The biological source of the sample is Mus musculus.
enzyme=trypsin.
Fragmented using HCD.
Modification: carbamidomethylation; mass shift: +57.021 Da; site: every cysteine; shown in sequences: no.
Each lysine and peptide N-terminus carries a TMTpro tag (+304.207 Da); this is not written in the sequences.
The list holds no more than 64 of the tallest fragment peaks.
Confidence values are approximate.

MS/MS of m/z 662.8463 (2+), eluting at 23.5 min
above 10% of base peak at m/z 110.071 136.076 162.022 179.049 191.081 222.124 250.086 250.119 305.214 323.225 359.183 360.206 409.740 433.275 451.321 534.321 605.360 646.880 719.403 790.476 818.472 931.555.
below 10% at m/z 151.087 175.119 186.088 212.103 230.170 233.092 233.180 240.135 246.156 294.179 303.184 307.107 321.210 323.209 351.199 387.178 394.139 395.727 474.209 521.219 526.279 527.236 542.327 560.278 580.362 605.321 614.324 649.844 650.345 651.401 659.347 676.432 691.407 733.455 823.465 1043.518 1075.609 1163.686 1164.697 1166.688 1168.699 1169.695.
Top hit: QTANVLSGAC
Confidence: very strong
Precursor mass error: +0.2 ppm; Backbone bonds with an ion: 9 of 9; Protein: Acyl-coenzyme A synthetase ACSM2, mitochondrial (Acsm2, Q8K0L3); Protein positions: 92-101; Measured neutral mass: 1323.678 Da; Specificity: one end was not made by the enzyme; Residues whose order the peaks leave open: none
Interpreted peaks:
179.049	y_1
719.403	b_4
818.472	b_5
250.086	y_2
931.555	b_6
605.360	b_3
534.321	b_2
305.214	tag ion
433.275	b_1
790.476	a_5
394.139	y_4
307.107	y_3
691.407	a_4
186.088	int(AN)
1075.609	b_8